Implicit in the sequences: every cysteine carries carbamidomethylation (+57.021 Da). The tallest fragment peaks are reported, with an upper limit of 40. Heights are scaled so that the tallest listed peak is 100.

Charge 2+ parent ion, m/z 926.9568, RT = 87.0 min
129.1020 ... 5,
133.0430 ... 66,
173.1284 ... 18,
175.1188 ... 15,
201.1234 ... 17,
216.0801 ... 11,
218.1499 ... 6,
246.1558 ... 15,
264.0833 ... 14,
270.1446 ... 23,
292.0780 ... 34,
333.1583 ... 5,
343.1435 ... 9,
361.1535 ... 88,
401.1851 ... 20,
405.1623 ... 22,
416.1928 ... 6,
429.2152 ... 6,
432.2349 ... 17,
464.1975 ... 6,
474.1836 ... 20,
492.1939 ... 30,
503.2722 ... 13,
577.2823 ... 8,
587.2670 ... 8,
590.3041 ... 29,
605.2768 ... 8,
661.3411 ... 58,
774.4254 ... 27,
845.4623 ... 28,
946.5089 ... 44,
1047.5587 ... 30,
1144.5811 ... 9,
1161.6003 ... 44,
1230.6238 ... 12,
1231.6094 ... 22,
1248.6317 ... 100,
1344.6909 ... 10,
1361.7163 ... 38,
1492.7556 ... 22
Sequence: SLCMLSNTTAIASAWAR
Estimated probability: 99%
Mods: only the fixed ones
Elemental formula: C78H129N23O25S2
Error: +1.0 ppm
Explained intensity: 93%
Backbone bonds with an ion: 15 of 16
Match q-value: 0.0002
Organism: Phaffia rhodozyma
Order not shown by the fragments: S1-L2
Ion assignments:
y1 175.1188
y2 246.1558
y3 432.2349
y4 503.2722
y5 590.3041
y6 661.3411
y7 774.4254
y8 845.4623
y9 946.5089
y10 1047.5587
y11 1161.6003
y12 1248.6317
y13 1361.7163
y14 1492.7556
b2 201.1234
b3 361.1535
b4 492.1939
b5 605.2768
y11-NH3 1144.5811
y12-H2O 1230.6238
y12-NH3 1231.6094
y13-NH3 1344.6909
b3-H2O 343.1435
b4-H2O 474.1836
b5-H2O 587.2670
a2 173.1284
a3 333.1583
a4 464.1975
a5 577.2823
int CM-CO 264.0833
int CM 292.0780
int LCM 405.1623
int ASAW 416.1928
immonium C(cam) 133.0430

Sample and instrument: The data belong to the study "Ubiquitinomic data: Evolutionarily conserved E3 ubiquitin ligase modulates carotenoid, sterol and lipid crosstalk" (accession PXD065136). The analysed material came from Phaffia rhodozyma. Experimental condition: strain: CBS 6938; material: cells; time: 12 h culture; extract: K-ε-GG ubiquitin remnant peptide enrichment. The enzyme used for digestion was trypsin. Instrument: Q Exactive HF-X (fragmentation by HCD).